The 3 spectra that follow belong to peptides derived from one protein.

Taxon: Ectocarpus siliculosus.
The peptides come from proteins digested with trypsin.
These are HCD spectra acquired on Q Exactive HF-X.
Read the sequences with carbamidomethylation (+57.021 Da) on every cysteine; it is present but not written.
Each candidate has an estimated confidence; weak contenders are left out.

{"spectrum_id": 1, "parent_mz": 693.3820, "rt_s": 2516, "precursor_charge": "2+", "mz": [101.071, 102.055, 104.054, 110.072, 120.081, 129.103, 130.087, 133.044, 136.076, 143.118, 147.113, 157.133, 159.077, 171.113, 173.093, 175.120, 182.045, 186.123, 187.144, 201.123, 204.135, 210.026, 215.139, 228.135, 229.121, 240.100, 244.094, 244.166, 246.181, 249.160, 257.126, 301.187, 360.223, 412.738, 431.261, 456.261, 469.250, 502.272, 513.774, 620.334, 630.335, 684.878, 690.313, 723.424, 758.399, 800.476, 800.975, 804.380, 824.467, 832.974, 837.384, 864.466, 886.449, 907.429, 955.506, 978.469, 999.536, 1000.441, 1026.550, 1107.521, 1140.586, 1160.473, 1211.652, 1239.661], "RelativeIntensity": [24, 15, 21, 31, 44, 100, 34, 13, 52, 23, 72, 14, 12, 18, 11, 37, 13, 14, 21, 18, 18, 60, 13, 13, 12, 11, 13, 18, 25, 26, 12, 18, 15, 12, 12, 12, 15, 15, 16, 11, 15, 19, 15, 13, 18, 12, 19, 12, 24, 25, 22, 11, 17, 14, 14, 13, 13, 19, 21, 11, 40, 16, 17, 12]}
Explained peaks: 147.113 [y1 +K]; 246.181 [y2 +V]; 360.223 [y3 +N]; 431.261 [y4 +A]; 456.261 [b4]; 723.424 [b7 +PGL]; 824.467 [b8 +T]; 412.738 [b8^2]; 955.506 [b9 +M]; 1026.550 [b10 +A]; 513.774 [b10^2]; 1140.586 [b11 +N]; 1239.661 [b12 +V]; 620.334 [b12^2]; 129.103 [y1-18]; 130.087 [y1-17]; 469.250 [b9-18^2]; 684.878 [precursor-17^2]; 104.054 [imm M]
Candidates, best first:
1. LRDAPGLTMANVK (confidence 98%)

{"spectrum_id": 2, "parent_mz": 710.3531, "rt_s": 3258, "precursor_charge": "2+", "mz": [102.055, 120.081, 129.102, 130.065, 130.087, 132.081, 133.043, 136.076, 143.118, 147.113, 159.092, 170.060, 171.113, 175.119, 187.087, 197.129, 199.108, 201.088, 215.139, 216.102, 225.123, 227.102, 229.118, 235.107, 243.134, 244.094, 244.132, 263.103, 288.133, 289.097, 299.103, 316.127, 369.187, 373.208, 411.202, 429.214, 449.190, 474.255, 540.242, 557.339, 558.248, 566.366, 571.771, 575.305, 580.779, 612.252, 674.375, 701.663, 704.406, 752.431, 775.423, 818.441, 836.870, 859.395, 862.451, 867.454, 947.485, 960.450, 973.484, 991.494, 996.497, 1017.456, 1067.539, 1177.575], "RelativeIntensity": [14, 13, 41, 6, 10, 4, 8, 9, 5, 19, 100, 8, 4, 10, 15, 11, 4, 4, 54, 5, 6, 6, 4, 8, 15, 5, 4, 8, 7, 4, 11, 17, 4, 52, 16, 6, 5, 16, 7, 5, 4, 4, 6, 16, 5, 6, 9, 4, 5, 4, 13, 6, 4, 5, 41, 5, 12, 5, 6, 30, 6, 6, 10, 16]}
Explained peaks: 147.113 [y1 +K]; 373.208 [y3 +PE]; 474.255 [y4 +T]; 575.305 [y5 +T]; 674.375 [y6 +V]; 775.423 [y7 +T]; 862.451 [y8 +S]; 991.494 [y9 +E]; 1177.575 [y10 +W]; 243.134 [b2 +EL]; 429.214 [b3 +W]; 129.102 [y1-18]; 130.087 [y1-17]; 973.484 [y9-18]; 580.779 [y10-17^2]; 225.123 [b2-18]; 411.202 [b3-18]; 540.242 [b4-18]; 102.055 [a1]; 215.139 [a2]; 171.113 [int TP-28]; 199.108 [int TP]; 227.102 [int PE]; 288.133 [int WE-28]; 316.127 [int WE]; 159.092 [imm W]
Candidates, best first:
1. ELWESTVTTPEK (confidence 99%)

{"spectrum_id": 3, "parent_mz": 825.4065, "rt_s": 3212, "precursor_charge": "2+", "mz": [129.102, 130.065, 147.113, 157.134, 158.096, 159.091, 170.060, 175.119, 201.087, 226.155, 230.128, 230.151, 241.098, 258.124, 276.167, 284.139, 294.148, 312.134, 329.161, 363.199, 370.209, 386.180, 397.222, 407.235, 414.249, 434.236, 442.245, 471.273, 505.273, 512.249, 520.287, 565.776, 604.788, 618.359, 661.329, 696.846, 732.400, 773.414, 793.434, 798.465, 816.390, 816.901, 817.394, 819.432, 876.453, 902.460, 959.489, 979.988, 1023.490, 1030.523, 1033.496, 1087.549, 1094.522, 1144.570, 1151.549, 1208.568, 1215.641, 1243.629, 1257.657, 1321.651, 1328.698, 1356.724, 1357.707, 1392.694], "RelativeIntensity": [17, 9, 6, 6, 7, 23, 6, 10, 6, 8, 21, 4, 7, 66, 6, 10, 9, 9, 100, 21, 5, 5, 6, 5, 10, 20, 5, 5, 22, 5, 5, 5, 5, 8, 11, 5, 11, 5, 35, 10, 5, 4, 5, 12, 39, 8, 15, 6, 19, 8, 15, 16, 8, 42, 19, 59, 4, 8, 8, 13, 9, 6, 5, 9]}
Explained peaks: 175.119 [y1 +R]; 276.167 [y2 +T]; 363.199 [y3 +S]; 434.236 [y4 +A]; 505.273 [y5 +A]; 618.359 [y6 +L]; 732.400 [y7 +N]; 819.432 [y8 +S]; 876.453 [y9 +G]; 1023.490 [y10 +M[+15.9949]]; 512.249 [y10^2]; 1094.522 [y11 +A]; 1151.549 [y12 +G]; 1208.568 [y13 +G]; 604.788 [y13^2]; 1321.651 [y14 +L]; 661.329 [y14^2]; 1392.694 [y15 +A]; 696.846 [y15^2]; 258.124 [b2 +WA]; 329.161 [b3 +A]; 442.245 [b4 +L]; 959.489 [y10-64]; 1030.523 [y11-64]; 1087.549 [y12-64]; 1144.570 [y13-64]; 1257.657 [y14-64]; 1328.698 [y15-64]; 230.128 [a2]; 414.249 [a4]; 370.209 [int NLAA]; 159.091 [imm W]
Candidates, best first:
1. WAALGGAM[+15.9949]GSNLAASTR (confidence 99%)

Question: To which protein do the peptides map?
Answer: Glucose-6-phosphate/phosphate translocator (GPT, D7FK20).

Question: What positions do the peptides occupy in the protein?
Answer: LRDAPGLTMANVK (138-150), WAALGGAMGSNLAASTR (228-244), ELWESTVTTPEK (291-302).

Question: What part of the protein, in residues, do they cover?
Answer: Together they cover 42 out of 397 residues (11%).